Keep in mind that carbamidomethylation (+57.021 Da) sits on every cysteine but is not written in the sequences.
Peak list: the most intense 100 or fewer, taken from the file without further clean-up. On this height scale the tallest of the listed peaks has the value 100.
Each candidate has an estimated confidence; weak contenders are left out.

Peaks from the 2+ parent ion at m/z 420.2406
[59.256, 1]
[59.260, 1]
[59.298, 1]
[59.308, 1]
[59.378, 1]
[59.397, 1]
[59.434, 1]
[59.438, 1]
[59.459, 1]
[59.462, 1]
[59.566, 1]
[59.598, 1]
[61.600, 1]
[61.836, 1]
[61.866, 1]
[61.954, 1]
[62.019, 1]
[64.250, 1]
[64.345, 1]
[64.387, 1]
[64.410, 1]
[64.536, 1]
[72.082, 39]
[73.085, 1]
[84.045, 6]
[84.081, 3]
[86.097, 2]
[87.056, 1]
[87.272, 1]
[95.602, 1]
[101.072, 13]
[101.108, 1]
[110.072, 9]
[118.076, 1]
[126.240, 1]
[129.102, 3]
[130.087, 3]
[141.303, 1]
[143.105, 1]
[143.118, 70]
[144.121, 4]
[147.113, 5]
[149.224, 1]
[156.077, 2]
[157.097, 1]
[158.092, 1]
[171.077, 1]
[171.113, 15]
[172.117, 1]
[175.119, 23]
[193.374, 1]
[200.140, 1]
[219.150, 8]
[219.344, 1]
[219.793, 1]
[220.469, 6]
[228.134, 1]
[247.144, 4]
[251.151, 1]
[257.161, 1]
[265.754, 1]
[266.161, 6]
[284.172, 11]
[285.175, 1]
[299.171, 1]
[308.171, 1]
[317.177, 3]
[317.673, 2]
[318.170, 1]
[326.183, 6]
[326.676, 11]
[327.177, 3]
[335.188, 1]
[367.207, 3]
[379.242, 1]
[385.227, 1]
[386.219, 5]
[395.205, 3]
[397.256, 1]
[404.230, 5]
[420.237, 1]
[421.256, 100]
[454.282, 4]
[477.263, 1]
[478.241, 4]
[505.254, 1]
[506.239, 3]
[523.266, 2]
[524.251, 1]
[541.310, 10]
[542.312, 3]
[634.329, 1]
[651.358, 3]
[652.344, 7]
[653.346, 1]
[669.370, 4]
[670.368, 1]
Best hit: AVQSGLHK [confident, 99%]
Elemental formula: C36H62N12O11; Error: +0.6 ppm; Bond coverage: 6 of 7; Protein match: PDZ and LIM domain protein Zasp (Zasp52, A1ZA47); Organism: Drosophila melanogaster; Measured neutral mass: 838.467 Da
Ions assigned: 72.082 Imm-V | 73.085 Imm-V iso1 | 84.045 Imm-Q-NH3 | 84.081 Imm-K-NH3 | 86.097 Imm-L/I | 101.072 Imm-Q | 101.108 Imm-K | 110.072 Imm-H | 129.102 y1-H2O | 130.087 y1-NH3 | 143.118 a2 | 144.121 a2 iso1 | 147.113 y1 | 171.113 b2 | 172.117 b2 iso1 | 200.140 int(VQ-CO) | 228.134 int(VQ) | 251.151 int(LH) | 266.161 y2-H2O | 284.172 y2 | 285.175 y2 iso1 | 299.171 b3 | 308.171 int(GLH) | 326.183 y6-H2O^2 | 326.676 y6-NH3^2 | 327.177 y6-NH3^2 iso1 | 335.188 y6^2 | 395.205 int(SGLH) | 397.256 y3 | 454.282 y4 | 541.310 y5 | 542.312 y5 iso1 | 651.358 y6-H2O | 652.344 y6-NH3 | 653.346 y6-NH3 iso1 | 669.370 y6 | 670.368 y6 iso1

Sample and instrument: Species sampled: Drosophila melanogaster. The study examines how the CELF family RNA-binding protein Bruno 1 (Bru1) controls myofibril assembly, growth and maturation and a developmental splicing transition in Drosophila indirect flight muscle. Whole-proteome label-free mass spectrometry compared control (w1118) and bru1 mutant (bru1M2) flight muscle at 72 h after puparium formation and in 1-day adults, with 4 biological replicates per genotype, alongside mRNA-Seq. Conditions of this sample: material: flight muscle. Proteins were proteolysed with trypsin. Precursors were fragmented using HCD; instrument: Q Exactive HF.